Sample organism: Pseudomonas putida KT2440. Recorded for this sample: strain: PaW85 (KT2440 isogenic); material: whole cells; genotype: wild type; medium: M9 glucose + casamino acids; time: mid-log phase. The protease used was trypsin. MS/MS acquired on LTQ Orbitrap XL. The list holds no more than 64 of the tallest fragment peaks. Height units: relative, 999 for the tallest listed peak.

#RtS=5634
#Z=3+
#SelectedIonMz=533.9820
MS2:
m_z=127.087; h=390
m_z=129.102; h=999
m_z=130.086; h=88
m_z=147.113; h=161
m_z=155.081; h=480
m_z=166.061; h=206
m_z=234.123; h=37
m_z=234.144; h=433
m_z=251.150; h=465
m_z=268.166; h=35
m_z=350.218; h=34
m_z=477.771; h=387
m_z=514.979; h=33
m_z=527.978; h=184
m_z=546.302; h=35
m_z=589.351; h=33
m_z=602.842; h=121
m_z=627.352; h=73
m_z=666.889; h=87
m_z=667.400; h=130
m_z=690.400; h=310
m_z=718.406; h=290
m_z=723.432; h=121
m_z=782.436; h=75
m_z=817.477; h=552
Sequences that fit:
1) GPLKLSADKTELISK (prob. 0.99)
Precursor error: -0.1 ppm | Intensity explained: 70% | Cleavages seen: 11 of 14 | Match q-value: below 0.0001 | Neutral mass: 1598.924 Da
Fragment matches: a2+ at 127.087, y1-H2O+ at 129.102, y1-NH3+ at 130.086, y1+ at 147.113, b2+ at 155.081, y2+ at 234.144, b3+ at 268.166, parent-H2O+++ at 527.978, y10++ at 546.302, y5+ at 589.351, y11++ at 602.842, b12++ at 627.352, y12++ at 666.889, b7+ at 667.400, y6+ at 690.400, b14-H2O++ at 718.406, y13++ at 723.432, b8+ at 782.436